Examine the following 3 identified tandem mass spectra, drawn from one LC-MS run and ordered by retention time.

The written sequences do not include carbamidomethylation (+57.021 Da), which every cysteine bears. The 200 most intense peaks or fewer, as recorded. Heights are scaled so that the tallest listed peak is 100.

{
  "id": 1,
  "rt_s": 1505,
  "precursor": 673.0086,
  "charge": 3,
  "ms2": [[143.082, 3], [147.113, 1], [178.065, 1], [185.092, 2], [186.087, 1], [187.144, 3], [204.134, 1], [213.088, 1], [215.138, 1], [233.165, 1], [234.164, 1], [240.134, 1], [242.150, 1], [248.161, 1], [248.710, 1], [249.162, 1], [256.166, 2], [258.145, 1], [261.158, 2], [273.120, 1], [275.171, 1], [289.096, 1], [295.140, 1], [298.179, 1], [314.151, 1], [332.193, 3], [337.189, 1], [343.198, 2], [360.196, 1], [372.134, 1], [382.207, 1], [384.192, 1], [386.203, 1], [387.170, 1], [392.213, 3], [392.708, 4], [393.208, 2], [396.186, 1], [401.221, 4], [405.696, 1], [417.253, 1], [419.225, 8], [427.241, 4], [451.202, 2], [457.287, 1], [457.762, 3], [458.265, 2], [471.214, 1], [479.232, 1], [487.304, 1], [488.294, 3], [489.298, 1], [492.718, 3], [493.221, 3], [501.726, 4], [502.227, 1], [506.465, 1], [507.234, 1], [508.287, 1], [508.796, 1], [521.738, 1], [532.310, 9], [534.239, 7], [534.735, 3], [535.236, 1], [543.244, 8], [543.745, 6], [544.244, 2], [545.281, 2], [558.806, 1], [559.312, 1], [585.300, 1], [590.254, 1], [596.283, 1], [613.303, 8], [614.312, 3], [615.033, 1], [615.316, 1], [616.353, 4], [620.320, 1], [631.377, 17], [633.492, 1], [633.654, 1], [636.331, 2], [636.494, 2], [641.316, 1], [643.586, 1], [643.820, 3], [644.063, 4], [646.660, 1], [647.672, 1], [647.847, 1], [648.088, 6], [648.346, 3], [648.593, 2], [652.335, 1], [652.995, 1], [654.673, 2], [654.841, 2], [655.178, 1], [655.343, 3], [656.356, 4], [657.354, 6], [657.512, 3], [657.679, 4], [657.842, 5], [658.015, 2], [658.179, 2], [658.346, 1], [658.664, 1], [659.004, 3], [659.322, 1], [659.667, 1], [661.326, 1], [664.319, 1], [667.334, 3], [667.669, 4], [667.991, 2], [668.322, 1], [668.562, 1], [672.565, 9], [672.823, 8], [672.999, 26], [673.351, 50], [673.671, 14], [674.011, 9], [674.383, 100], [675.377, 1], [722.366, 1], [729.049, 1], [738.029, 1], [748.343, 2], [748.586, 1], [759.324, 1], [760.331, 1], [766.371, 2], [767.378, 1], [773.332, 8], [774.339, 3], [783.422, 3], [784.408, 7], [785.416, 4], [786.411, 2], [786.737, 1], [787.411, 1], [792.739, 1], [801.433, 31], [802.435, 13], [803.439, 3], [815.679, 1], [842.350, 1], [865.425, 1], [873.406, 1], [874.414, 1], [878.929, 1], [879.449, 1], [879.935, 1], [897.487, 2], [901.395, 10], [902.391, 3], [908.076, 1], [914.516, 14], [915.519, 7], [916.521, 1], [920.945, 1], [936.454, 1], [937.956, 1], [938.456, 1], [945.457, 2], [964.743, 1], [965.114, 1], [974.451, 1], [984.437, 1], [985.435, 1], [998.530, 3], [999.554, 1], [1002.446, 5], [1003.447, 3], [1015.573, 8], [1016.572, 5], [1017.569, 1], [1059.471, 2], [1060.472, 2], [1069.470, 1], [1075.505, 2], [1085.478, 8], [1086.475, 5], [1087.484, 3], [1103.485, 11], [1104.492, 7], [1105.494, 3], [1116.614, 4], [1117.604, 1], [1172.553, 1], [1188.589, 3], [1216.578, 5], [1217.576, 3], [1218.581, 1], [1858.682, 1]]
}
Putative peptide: (carb)-VQRGECQTTIQGQARNK 0.99
Annotation: 143.082 (b1), 147.113 (y1), 186.087 (internal-QG), 187.144 (internal-TI-CO), 215.138 (internal-TI), 242.150 (internal-IQ), 261.158 (y2), 289.096 (internal-CQ), 337.189 (y6²⁺), 343.198 (internal-TIQ), 387.170 (b6²⁺), 392.708 (y7-NH3²⁺), 393.208 (y7-NH3²⁺ 13C), 401.221 (y7²⁺), 417.253 (y3), 427.241 (b3), 451.202 (b7²⁺), 457.762 (y8²⁺), 458.265 (y8²⁺ 13C), 488.294 (y4), 489.298 (y4 13C), 492.718 (b8-H2O²⁺), 493.221 (b8-H2O²⁺ 13C), 501.726 (b8²⁺), 502.227 (b8²⁺ 13C), 508.287 (y9²⁺), 543.244 (b9-H2O²⁺), 543.745 (b9-H2O²⁺ 13C), 544.244 (b9-H2O²⁺ 13C2), 558.806 (y10²⁺), 559.312 (y10²⁺ 13C), 596.283 (b5-NH3), 613.303 (b5), 614.312 (b5 13C), 615.316 (b5 13C2), 616.353 (y5), 656.356 (y6-NH3), 667.334 (parent-NH3³⁺), 667.669 (parent-NH3³⁺ 13C), 773.332 (b6), 774.339 (b6 13C), 784.408 (y7-NH3), 785.416 (y7-NH3 13C), 801.433 (y7), 802.435 (y7 13C), 803.439 (y7 13C2), 865.425 (y15-NH3²⁺), 873.406 (a7), 874.414 (a7 13C), 878.929 (b15²⁺), 897.487 (y8-NH3), 901.395 (b7), 902.391 (b7 13C), 914.516 (y8), 915.519 (y8 13C), 916.521 (y8 13C2), 937.956 (y16²⁺), 938.456 (y16²⁺ 13C), 974.451 (a8), 984.437 (b8-H2O), 998.530 (y9-NH3), 1002.446 (b8), 1003.447 (b8 13C), 1015.573 (y9), 1016.572 (y9 13C), 1017.569 (y9 13C2), 1085.478 (b9-H2O), 1086.475 (b9-H2O 13C), 1087.484 (b9-H2O 13C2), 1103.485 (b9), 1104.492 (b9 13C), 1105.494 (b9 13C2), 1116.614 (y10), 1216.578 (b10), 1217.576 (b10 13C), 1218.581 (b10 13C2)

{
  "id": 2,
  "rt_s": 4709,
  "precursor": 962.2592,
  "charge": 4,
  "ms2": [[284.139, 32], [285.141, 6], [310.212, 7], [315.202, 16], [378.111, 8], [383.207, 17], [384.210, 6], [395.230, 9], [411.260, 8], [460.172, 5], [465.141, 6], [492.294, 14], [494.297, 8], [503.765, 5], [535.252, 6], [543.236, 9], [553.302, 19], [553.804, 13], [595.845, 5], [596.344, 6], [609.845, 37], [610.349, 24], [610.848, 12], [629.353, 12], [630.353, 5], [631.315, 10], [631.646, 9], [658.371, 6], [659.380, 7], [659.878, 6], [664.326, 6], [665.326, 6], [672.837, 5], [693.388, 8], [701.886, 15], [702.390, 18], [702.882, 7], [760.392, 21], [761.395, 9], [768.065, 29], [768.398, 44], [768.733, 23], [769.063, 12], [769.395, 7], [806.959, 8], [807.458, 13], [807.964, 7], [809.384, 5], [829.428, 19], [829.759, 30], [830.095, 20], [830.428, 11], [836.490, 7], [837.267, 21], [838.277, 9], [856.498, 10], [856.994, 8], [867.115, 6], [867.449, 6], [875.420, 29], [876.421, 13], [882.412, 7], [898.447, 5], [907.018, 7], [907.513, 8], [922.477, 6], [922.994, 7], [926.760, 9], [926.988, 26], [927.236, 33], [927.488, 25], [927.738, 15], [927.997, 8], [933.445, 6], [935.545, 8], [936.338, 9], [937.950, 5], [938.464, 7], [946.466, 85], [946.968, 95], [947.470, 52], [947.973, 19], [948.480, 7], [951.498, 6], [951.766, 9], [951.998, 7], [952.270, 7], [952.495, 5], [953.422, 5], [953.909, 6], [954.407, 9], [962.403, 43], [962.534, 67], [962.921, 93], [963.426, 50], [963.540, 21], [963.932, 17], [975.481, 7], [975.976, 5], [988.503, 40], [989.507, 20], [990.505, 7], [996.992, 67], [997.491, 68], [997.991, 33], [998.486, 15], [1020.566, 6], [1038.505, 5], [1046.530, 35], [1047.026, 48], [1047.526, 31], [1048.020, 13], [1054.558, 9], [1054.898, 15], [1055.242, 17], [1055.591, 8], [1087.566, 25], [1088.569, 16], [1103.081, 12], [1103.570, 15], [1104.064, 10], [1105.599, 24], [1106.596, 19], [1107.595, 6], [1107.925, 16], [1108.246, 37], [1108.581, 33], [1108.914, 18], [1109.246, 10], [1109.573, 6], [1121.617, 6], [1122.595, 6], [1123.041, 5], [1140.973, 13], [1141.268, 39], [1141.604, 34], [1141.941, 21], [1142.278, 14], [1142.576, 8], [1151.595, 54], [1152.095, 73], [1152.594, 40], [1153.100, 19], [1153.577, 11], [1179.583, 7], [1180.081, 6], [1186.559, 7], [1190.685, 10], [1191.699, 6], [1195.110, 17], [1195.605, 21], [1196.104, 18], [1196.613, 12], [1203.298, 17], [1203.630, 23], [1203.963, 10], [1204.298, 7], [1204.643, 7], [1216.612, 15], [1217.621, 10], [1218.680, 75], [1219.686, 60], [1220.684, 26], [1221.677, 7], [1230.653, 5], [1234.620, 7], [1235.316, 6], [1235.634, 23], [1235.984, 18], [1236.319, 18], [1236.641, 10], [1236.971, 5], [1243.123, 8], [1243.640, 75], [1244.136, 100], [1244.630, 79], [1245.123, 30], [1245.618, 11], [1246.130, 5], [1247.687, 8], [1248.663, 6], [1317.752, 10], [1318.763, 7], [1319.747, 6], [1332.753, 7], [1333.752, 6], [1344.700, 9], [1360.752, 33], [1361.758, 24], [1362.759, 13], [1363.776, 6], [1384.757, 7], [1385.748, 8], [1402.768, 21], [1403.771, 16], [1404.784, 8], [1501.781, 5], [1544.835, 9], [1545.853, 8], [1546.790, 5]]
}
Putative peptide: (carb)-VPWVCPRPLVLPSPLVTPGSNSQERYIQAEREK 0.90
Annotation: 310.212 (internal-PLV), 383.207 (internal-PWV), 384.210 (internal-PWV 13C), 395.230 (internal-LPSP), 411.260 (internal-PLVT), 494.297 (internal-PSPLV), 543.236 (internal-PWVC), 631.315 (y16³⁺), 631.646 (y16³⁺ 13C), 760.392 (y6), 761.395 (y6 13C), 768.065 (y20³⁺), 768.398 (y20³⁺ 13C), 768.733 (y20³⁺ 13C2), 769.063 (y20³⁺ 13C3), 829.428 (y22³⁺), 829.759 (y22³⁺ 13C), 830.095 (y22³⁺ 13C2), 830.428 (y22³⁺ 13C3), 867.115 (y23³⁺), 867.449 (y23³⁺ 13C), 937.950 (y16-NH3²⁺), 938.464 (b7), 946.466 (y16²⁺), 946.968 (y16²⁺ 13C), 947.470 (y16²⁺ 13C2), 947.973 (y16²⁺ 13C3), 996.992 (y17²⁺), 997.491 (y17²⁺ 13C), 997.991 (y17²⁺ 13C2), 998.486 (y17²⁺ 13C3), 1046.530 (y18²⁺), 1047.026 (y18²⁺ 13C), 1047.526 (y18²⁺ 13C2), 1048.020 (y18²⁺ 13C3), 1054.558 (y28³⁺), 1054.898 (y28³⁺ 13C), 1103.081 (y19²⁺), 1107.925 (y29³⁺), 1142.576 (y20-H2O²⁺), 1151.595 (y20²⁺), 1152.095 (y20²⁺ 13C), 1152.594 (y20²⁺ 13C2), 1153.100 (y20²⁺ 13C3), 1195.110 (y21²⁺), 1195.605 (y21²⁺ 13C), 1196.104 (y21²⁺ 13C2), 1196.613 (y21²⁺ 13C3), 1219.686 (a10), 1220.684 (a10 13C), 1221.677 (a10 13C2), 1230.653 (b10-NH3), 1234.620 (y22-H2O²⁺), 1235.316 (y32³⁺), 1243.640 (y22²⁺), 1244.136 (y22²⁺ 13C), 1244.630 (y22²⁺ 13C2), 1245.123 (y22²⁺ 13C3), 1247.687 (b10), 1360.752 (b11), 1361.758 (b11 13C), 1362.759 (b11 13C2), 1544.835 (b13)

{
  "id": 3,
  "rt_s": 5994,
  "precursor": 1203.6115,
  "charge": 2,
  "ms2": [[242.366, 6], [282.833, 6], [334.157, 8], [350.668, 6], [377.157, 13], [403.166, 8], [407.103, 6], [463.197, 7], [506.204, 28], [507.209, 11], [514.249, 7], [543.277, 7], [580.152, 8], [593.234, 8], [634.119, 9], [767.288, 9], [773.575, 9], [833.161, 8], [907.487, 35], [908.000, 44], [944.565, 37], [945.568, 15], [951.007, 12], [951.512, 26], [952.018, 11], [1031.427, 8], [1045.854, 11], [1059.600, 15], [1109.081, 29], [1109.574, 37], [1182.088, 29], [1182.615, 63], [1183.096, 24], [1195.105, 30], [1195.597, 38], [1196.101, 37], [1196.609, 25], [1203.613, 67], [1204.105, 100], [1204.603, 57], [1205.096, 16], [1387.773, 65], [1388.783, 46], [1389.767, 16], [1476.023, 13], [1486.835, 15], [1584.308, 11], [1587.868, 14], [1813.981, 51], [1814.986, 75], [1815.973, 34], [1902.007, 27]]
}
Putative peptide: (carb)-FWESPETVSQLDSVRVWLGK 0.90
Annotation: 377.157 (b2), 506.204 (b3), 507.209 (b3 13C), 514.249 (internal-PETVS), 593.234 (b4), 907.487 (y16²⁺), 944.565 (y8), 945.568 (y8 13C), 951.007 (y17²⁺), 951.512 (y17²⁺ 13C), 952.018 (y17²⁺ 13C2), 1059.600 (y9), 1195.105 (parent-NH3²⁺), 1195.597 (parent-NH3²⁺ 13C), 1196.101 (parent-NH3²⁺ 13C2), 1196.609 (parent-NH3²⁺ 13C3), 1203.613 (parent²⁺), 1204.105 (parent²⁺ 13C), 1204.603 (parent²⁺ 13C2), 1205.096 (parent²⁺ 13C3), 1387.773 (y12), 1388.783 (y12 13C), 1486.835 (y13), 1587.868 (y14), 1813.981 (y16), 1814.986 (y16 13C)

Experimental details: Species: Homo sapiens. The sample: strain: U2OS; treatment: hydroxyurea; time: 24 h; extract: His10-SUMO-2 conjugate purification (denaturing). Digestion was done with trypsin. Spectra were acquired by HCD fragmentation.